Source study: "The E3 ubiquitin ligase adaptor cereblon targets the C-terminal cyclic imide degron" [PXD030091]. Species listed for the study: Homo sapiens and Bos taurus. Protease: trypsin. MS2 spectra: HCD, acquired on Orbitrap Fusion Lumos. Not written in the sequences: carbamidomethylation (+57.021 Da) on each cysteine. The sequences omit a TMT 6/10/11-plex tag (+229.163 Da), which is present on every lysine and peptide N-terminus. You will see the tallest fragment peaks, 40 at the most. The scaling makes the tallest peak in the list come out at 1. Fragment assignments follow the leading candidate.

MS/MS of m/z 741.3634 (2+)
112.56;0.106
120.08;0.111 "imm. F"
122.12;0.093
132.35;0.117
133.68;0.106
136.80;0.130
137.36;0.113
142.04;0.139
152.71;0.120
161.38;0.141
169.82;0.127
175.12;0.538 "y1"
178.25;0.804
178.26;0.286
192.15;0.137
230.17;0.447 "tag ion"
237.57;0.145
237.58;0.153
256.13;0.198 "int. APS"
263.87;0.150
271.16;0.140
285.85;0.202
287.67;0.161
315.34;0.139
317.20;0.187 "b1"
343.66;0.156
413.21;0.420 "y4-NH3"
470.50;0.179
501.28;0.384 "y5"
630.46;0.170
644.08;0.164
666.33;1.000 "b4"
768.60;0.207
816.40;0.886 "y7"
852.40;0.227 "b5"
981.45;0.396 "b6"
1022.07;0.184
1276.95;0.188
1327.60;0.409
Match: SFSDWEAPSAR (prob. 0.99)
Modifications: only the fixed ones; Elemental formula: C63[13C]4H97N16[15N]O21; Calculated mass: 1480.7149 Da; Error: -1.8 ppm; Explained intensity: 48%; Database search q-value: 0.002; Protein: Gamma-crystallin N (CRYGN, A0AAA9SAW0); Taxon: Bos taurus; Precursor neutral mass: 1480.712 Da; Order not shown by the fragments: F2-D4, A7-A10